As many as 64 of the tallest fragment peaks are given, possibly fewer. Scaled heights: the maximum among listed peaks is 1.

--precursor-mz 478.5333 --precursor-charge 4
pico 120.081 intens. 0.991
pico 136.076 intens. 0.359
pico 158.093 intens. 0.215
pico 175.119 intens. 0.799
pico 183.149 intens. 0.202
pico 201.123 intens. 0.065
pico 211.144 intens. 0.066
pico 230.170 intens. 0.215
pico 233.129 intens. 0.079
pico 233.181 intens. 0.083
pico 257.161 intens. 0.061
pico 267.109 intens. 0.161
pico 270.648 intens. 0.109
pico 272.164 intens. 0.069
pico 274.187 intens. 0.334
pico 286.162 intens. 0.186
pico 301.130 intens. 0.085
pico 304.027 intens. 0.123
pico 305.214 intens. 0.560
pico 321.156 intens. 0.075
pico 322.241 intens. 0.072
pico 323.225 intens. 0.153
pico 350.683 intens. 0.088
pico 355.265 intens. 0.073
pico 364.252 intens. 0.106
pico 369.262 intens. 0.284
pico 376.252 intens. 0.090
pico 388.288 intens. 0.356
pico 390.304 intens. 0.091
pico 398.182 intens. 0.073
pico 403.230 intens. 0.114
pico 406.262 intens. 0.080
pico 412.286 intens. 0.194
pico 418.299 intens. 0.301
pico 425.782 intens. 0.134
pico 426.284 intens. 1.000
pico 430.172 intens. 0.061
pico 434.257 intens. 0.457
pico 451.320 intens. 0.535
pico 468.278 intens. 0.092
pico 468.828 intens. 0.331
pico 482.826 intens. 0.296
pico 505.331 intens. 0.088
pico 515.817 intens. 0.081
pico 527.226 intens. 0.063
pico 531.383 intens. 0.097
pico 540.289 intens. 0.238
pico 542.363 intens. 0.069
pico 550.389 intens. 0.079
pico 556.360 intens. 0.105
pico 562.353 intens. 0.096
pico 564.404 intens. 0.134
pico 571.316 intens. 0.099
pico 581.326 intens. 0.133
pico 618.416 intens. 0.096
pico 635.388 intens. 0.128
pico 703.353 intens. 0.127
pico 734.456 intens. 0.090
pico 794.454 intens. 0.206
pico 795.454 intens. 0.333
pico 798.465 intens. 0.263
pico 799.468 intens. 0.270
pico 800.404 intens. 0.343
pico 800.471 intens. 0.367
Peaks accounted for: 175.119 is y1 | 274.187 is y2 | 403.230 is y3 | 540.289 is y4 | 270.648 is y4²⁺ | 703.353 is y5 | 800.404 is y6 | 369.262 is b1²⁺ | 426.284 is b2²⁺ | 482.826 is b3²⁺ | 556.360 is b4²⁺ | 158.093 is y1-NH3 | 257.161 is y2-NH3 | 267.109 is int HE | 301.130 is int YH | 398.182 is int PYH | 430.172 is int YHE | 527.226 is int PYHE | 120.081 is imm. F | 136.076 is imm. Y | 305.214 is tag ion
Suggested sequence: (tmtpro)-K(tmtpro)NIFPYHEVR
Posterior probability: 0.99
Calculated monoisotopic mass: 1910.1023 Da
Precursor mass error: +0.9 ppm
Intensity explained: 48%
Backbone bonds with an ion: 9 of 9
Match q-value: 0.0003
Source protein: Glycogen debranching enzyme (Agl, A6HVA9)
Taxon: Rattus norvegicus
Precursor neutral mass: 1910.104 Da

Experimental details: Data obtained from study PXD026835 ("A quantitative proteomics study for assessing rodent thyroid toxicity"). Organism: Rattus norvegicus. Sample conditions: strain: Wistar (RjHan:WI), male; material: liver; fraction: 1. Peptides were produced with trypsin as the protease. Recorded with HCD fragmentation (instrument: Q Exactive HF).